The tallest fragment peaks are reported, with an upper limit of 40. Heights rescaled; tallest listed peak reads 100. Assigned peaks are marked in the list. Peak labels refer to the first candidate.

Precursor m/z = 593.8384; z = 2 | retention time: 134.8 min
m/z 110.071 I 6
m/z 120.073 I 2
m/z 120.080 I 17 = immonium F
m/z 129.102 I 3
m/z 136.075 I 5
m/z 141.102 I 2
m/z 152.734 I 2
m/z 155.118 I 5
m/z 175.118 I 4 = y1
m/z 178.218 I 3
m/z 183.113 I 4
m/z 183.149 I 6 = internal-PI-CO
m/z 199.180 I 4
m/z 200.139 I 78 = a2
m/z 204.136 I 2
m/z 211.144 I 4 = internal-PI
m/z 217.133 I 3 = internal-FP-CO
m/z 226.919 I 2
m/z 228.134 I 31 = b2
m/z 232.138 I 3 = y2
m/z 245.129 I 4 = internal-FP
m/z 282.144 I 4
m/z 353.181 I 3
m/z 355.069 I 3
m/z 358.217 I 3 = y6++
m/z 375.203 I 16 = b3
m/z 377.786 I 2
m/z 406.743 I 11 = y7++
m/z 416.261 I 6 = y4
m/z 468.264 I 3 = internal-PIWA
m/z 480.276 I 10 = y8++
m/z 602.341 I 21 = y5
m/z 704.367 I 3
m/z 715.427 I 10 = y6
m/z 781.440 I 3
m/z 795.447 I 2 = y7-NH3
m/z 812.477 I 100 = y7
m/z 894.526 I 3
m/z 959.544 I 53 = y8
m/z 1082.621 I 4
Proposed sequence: NIFPIWALGR
ID confidence: 99%
PTMs: none; Formula: C58H87N15O12; Calculated mass: 1185.6659 Da; Intensity explained: 86%; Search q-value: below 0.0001; Residues the ladder does not order: N1-I2, A7-L8

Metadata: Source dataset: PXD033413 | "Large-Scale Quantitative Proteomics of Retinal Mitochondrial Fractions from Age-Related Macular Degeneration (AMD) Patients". The sample analysed here came from Homo sapiens. The sample: material: retinal pigment epithelium, organelle-enriched fraction; clinical group: no AMD (Minnesota Grading System stage 1). Peptides were generated by digestion with trypsin. Source instrument: Orbitrap Fusion Lumos.